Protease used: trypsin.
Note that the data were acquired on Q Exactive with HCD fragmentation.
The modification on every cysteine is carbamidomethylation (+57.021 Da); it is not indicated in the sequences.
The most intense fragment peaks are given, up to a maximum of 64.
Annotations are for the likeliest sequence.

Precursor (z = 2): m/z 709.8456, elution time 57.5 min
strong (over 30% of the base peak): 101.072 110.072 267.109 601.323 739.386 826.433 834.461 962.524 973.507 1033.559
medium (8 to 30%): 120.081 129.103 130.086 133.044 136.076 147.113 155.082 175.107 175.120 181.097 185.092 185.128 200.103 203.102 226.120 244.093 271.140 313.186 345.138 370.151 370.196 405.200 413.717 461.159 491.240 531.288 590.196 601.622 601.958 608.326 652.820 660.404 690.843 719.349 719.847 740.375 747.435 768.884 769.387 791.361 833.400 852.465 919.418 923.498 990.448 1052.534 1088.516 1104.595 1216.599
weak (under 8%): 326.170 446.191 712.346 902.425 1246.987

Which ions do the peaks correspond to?
147.113: y1 +K; 405.200: y3 +EE; 601.323: y5 +PV; 826.433: y7 +PQ; 413.717: y7²⁺; 973.507: y8 +F; 1088.516: y9 +D; 1216.599: y10 +Q; 203.102: b2 +TT; 446.191: b4 +QD; 129.103: y1-H2O; 130.086: y1-NH3; 712.346: y6-NH3; 185.092: b2-H2O; 175.107: a2; 326.170: internal PVE; 101.072: immonium Q; 120.081: immonium F

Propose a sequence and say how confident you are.
1. TTQDFPQPVEEK | 99%